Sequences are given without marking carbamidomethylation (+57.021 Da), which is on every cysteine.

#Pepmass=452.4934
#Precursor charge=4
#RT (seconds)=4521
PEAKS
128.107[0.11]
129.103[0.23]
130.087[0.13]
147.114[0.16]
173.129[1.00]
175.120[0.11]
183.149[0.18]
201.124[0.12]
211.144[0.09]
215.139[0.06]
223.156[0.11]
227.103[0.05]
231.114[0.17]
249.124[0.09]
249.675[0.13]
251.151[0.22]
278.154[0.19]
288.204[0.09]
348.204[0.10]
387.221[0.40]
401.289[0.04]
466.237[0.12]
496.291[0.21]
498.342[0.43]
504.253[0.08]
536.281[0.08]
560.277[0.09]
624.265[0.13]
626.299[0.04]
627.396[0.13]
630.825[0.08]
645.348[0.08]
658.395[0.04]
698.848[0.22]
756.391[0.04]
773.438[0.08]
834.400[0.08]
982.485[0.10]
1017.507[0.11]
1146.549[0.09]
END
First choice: TVPLHLEEDIRPEMK
Confidence: very high
Formula: C79H131N21O25S; Calculated mass: 1805.9346 Da; Error: +5.5 ppm; Intensity explained: 67%; Cleavages seen: 8 of 14; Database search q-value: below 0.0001; From protein: Acyl-CoA desaturase 1 (Scd1, P13516); Order taken from the database: T1-V2, P3-L4, H5-L6, E8-D9, I10-R11, P12-E13
Interpreted peaks: 147.114 is y1; 278.154 is y2; 504.253 is y4; 773.438 is y6; 387.221 is y6^2; 1017.507 is y8; 1146.549 is y9; 698.848 is y11^2; 466.237 is y11^3; 536.281 is y13^3; 201.124 is b2; 129.103 is y1-H2O; 130.087 is y1-NH3; 756.391 is b13-H2O^2; 173.129 is a2; 183.149 is internal-PL-CO; 211.144 is internal-PL; 223.156 is internal-LH-CO; 227.103 is internal-PE; 251.151 is internal-LH; 348.204 is internal-PLH; 496.291 is internal-IRPE

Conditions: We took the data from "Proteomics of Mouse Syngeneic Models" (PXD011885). Sample: Mus musculus. Digestion of the proteins employed trypsin. The instrument in this experiment was Q Exactive; ions were fragmented by HCD.